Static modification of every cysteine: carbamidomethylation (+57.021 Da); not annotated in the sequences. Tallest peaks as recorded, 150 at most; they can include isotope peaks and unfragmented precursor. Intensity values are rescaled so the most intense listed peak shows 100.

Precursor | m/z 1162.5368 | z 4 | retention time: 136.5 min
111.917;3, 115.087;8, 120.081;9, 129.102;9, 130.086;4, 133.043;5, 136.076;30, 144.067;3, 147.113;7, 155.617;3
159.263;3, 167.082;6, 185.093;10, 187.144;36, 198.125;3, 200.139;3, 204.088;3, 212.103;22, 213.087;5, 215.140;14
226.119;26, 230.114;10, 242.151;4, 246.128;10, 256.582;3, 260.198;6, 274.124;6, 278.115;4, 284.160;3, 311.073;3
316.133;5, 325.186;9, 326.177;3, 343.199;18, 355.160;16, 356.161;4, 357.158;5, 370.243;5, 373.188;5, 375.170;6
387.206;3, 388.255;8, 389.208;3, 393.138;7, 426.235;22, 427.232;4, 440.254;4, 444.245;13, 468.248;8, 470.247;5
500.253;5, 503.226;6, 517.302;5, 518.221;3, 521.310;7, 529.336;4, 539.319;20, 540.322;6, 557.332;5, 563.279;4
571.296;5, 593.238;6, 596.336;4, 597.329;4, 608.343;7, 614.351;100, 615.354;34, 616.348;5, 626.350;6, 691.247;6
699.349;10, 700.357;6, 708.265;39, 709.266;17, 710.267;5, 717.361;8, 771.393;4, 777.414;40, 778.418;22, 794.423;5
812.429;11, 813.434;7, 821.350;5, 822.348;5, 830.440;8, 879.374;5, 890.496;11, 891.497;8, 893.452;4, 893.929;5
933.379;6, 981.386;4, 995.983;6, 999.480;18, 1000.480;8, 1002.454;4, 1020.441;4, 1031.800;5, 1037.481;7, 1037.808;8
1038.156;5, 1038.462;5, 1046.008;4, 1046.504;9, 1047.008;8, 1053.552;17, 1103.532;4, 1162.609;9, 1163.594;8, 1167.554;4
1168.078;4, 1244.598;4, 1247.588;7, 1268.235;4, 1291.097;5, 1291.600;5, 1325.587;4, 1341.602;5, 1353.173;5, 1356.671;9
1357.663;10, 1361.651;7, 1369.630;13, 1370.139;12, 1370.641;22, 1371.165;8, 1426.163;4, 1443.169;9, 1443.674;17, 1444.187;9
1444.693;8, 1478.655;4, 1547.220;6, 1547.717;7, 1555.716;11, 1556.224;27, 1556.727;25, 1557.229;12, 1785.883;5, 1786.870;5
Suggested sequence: TIQTICLPSMYNDPQFGTSCEITGFGKEN(deam)STDYLYPEQLK
Match confidence: strong
Molecular formula: C204H308N48O70S3; Calculated mass: 4646.1179 Da; Explained intensity: 77%; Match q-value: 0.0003; Neutral mass: 4646.118 Da; Stretches of unproven order: T1-I2, P8-D13, P14-Q15, G17-I22, T23-N29, S30-D32
Peak assignments:
mz,ion
147.113,y1
260.198,y2
388.255,y3
517.302,y4
614.351,y5
777.414,y6
389.208,y6^2
890.496,y7
1053.552,y8
1356.671,y11
1046.008,y18^2
1369.630,y24^2
1443.169,y25^2
1555.716,y27^2
1037.481,y27^3
215.140,b2
343.199,b3
444.245,b4
557.332,b5
717.361,b6
830.440,b7
129.102,y1-H2O
130.086,y1-NH3
370.243,y3-H2O
596.336,y5-H2O
597.329,y5-NH3
1547.220,y27-NH3^2
325.186,b3-H2O
426.235,b4-H2O
539.319,b5-H2O
699.349,b6-H2O
812.429,b7-H2O
187.144,a2
529.336,a5
167.082,internal PS-H2O
185.093,internal PS
198.125,internal PQ-CO
212.103,internal QT-H2O
213.087,internal DP
226.119,internal PQ
230.114,internal QT
242.151,internal IQ
246.128,internal IC-CO
274.124,internal IC
278.115,internal YN
316.133,internal PSM
355.160,internal PEQ
357.158,internal TIC-H2O
373.188,internal PQF
375.170,internal TIC
387.206,internal ICL
393.138,internal YND
468.248,internal PEQL
503.226,internal QTIC
518.221,internal YPEQ
593.238,internal PSMYN
708.265,internal PSMYND
120.081,F immonium
133.043,C(cam) immonium
136.076,Y immonium
356.161,internal PEQ iso1
540.322,b5-H2O iso1
615.354,y5 iso1
700.357,b6-H2O iso1
709.266,internal PSMYND iso1
710.267,internal PSMYND iso2
778.418,y6 iso1
813.434,b7-H2O iso1
891.497,y7 iso1
1037.808,y27^3 iso1
1046.504,y18^2 iso1
1047.008,y18^2 iso2
1357.663,y11 iso1
1370.139,y24^2 iso1
1370.641,y24^2 iso2
1443.674,y25^2 iso1
1444.187,y25^2 iso2
1444.693,y25^2 iso3
1547.717,y27-NH3^2 iso1
1556.224,y27^2 iso1
1556.727,y27^2 iso2
1557.229,y27^2 iso3

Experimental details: Sample source (organism): Homo sapiens. Conditions of this sample: material: urine; method: Orbitrap Exploris 480, FAIMS 3 compensation voltages, 180 min gradient. For digestion, trypsin was used. Ion dissociation was performed by HCD.